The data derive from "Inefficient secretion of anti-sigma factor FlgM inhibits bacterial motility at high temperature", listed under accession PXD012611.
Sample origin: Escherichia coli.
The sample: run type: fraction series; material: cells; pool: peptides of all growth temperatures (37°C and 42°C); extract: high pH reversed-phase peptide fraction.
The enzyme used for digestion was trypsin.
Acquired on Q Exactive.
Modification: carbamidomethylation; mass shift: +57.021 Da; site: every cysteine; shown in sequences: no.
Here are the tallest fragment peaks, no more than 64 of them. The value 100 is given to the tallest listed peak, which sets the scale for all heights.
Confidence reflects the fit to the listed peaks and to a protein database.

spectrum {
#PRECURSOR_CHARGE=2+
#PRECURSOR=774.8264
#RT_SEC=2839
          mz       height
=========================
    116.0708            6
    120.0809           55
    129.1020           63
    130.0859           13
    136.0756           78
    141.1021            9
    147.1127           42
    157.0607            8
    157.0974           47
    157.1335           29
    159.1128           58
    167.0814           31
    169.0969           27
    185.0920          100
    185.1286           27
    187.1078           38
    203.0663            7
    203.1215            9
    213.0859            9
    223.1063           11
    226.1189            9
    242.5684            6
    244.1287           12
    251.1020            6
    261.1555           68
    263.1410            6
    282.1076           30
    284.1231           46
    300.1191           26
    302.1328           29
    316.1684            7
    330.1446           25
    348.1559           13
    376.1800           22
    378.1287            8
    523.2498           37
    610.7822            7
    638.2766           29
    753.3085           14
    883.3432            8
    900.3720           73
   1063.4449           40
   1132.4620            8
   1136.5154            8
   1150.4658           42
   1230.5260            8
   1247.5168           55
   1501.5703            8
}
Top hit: VSDPSYFN[+0.9840]DFDNK
P(correct): 0.99
Also possible: nothing close
Elemental formula: C69H93N15O26
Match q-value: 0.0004
Measured neutral mass: 1547.638 Da
Order not fixed by the main ion series: V1-S2
Fragment matches:
ion	m/z
Imm-F	120.08
y1-H2O	129.10
y1-NH3	130.09
Imm-Y	136.08
y1	147.11
internal PS-CO	157.10
a2	159.11
internal PS-H2O	167.08
b2-H2O	169.10
internal PS	185.09
b2	187.11
internal SD	203.07
internal DP	213.09
internal SY-CO	223.11
y2-NH3	244.13
internal SY	251.10
y2	261.16
internal SDP-H2O	282.11
b3-H2O	284.12
internal SDP	300.12
b3	302.13
internal PSY-H2O	330.14
internal PSY	348.16
y3	376.18
internal FN[+0.9840]D	378.13
y4	523.25
y5	638.28
y6	753.31
y7-NH3	883.34
y7	900.37
y8	1063.44
y9-H2O	1132.46
y9	1150.47
y10	1247.52